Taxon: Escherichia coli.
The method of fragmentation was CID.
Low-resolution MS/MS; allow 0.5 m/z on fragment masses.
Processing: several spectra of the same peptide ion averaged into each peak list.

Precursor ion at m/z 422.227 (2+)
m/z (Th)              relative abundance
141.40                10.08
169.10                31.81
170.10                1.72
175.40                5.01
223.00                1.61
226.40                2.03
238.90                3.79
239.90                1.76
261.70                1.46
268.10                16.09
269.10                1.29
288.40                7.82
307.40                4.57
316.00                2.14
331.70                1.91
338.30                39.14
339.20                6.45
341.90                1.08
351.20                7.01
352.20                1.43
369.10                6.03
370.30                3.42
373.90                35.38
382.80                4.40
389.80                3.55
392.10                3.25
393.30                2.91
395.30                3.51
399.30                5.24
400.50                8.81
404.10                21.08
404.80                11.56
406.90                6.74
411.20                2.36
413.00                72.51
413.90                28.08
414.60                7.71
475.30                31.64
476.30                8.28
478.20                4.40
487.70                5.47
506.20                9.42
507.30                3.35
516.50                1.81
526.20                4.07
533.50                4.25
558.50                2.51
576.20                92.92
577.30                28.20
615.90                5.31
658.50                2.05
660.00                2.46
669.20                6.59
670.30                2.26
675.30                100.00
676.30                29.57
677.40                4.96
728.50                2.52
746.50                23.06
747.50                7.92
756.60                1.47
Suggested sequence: PAVTHYR
Reliability: 99%
Theoretical neutral mass: 842.4399 Da
Fragment matches:
  475.30 y3 +HYR
  576.20 y4 +T
  675.30 y5 +V
  746.50 y6 +A
  373.90 y6^2
  169.10 b2 +PA
  268.10 b3 +V
  369.10 b4 +T
  506.20 b5 +H
  669.20 b6 +Y
  351.20 b4-H2O
  338.30 y2 or y5^2
  413.00 parent-H2O^2
  352.20 b4-H2O 13C
  476.30 y3 13C
  507.30 b5 13C
  577.30 y4 13C
  670.30 b6 13C
  676.30 y5 13C
  747.50 y6 13C